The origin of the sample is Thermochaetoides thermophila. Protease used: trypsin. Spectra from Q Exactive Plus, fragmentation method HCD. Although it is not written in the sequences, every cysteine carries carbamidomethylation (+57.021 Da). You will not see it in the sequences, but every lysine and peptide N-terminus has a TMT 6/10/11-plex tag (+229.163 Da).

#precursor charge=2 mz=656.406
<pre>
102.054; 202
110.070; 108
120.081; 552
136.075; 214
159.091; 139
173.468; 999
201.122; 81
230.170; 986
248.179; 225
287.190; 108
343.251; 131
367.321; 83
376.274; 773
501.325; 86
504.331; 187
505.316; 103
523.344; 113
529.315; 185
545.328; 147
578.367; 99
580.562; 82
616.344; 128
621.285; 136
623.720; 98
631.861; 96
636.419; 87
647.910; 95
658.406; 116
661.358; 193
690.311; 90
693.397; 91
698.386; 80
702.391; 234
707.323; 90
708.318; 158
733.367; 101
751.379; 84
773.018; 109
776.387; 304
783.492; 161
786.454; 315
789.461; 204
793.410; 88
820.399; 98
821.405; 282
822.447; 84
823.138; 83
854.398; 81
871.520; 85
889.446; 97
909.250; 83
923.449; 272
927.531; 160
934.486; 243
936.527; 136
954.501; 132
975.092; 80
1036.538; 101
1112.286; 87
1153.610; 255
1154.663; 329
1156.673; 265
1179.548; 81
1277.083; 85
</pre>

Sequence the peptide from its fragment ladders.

The neutral mass of the precursor (m/z 656.406, 2+) is 1310.797 Da.

y ladder, starting at 19.018 for water plus a proton, read from the C-terminus:
y1 376.274: +357.256 = K(+229.16)
y2 523.344: +147.070 = F
y3 636.419: +113.075 = L/I
y4 783.492: +147.073 = F
Step from the last y ion to MH+: 528.31 = a gap that may be L/I + W, after taking off the terminal +229.16 (this step gives no order)

b ladder (N-terminus first), start = proton (1.007):
b1 287.190: +286.183 = G with the terminal +229.16
b3 529.315: +242.125 = a gap that may be E + L/I (this step gives no order)
b5 789.461: +260.146 = a gap that may be F + L/I (this step gives no order)
b6 936.527: +147.066 = F
From the last b ion to the whole peptide (MH+, less water): 357.27 = K(+229.16)

Putting the steps together: G(242.125 Da)FLFK. This is not a full sequence. Leu and Ile weigh the same, so both are written L.

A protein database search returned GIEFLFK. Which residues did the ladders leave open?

IE accounts for the 242.125 gap (calc. 242.127).
Its calculated mass is 1310.800 Da, and the precursor gives 1310.797.

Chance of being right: 95%
Peak identities: y1 (376.27), y2 (523.34), y3 (636.42), y4 (783.49), b1 (287.19), b3 (529.32), b5 (789.46), b6 (936.53), a3 (501.33), Imm-E (102.05), Imm-F (120.08), whole tag (230.17)